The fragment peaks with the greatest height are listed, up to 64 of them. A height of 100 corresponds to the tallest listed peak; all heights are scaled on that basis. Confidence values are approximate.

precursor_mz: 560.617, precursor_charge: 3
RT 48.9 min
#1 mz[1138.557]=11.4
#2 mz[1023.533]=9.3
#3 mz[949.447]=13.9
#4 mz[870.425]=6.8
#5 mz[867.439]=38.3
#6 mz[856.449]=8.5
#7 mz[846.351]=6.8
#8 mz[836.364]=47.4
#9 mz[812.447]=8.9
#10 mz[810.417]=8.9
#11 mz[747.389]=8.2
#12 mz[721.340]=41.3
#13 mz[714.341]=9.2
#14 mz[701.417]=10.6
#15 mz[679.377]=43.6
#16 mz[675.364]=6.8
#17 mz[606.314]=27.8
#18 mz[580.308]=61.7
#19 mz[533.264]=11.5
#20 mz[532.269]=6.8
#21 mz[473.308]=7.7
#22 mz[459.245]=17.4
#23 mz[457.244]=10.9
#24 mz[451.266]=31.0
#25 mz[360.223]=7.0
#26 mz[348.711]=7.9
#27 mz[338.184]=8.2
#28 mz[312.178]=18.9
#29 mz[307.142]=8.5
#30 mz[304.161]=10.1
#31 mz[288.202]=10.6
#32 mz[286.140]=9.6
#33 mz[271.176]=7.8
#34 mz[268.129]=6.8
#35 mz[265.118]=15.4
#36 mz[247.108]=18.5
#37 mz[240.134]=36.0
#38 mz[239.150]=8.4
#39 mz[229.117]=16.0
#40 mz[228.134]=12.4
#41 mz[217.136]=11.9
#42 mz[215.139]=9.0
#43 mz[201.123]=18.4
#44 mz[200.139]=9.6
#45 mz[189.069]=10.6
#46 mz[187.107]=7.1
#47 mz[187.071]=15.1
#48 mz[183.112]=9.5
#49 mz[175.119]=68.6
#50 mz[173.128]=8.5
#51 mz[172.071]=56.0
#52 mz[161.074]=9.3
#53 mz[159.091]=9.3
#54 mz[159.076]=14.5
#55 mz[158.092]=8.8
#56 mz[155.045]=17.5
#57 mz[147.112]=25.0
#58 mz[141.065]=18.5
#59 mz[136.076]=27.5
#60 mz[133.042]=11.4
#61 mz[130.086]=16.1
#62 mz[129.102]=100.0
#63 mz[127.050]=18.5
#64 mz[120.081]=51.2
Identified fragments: 175.119 is y(1), 288.202 is y(2), 451.266 is y(3), 580.308 is y(4), 679.377 is y(5), 810.417 is y(6), 867.439 is y(7), 1023.533 is y(9), 1138.557 is y(10), 747.389 is y(13)++, 187.071 is b(2), 286.140 is b(3), 714.341 is b(7), 870.425 is b(9), 158.092 is y(1)-NH3, 271.176 is y(2)-NH3, 268.129 is b(3)-H2O, 159.076 is a(2), 136.076 is immonium Y
Best candidate: ADVQKDGVGMVEYLR (confidence 99%)
Chemical formula: C72H118N20O24S | Theoretical neutral mass: 1678.8349 Da | Explained intensity: 33% | From protein: Serine/arginine-rich splicing factor 9 (SRSF9, Q13242) | Residues: 140-154 | Organism: Homo sapiens | Precursor neutral mass: 1678.829 Da | Order not shown by the fragments: A1-D2, Q4-K5

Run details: Organism: Homo sapiens. Experimental condition: clinical group: rheumatoid arthritis; material: CD4+ T cells; method: LC-MS/MS Q Exactive. The peptide ions were fragmented by HCD.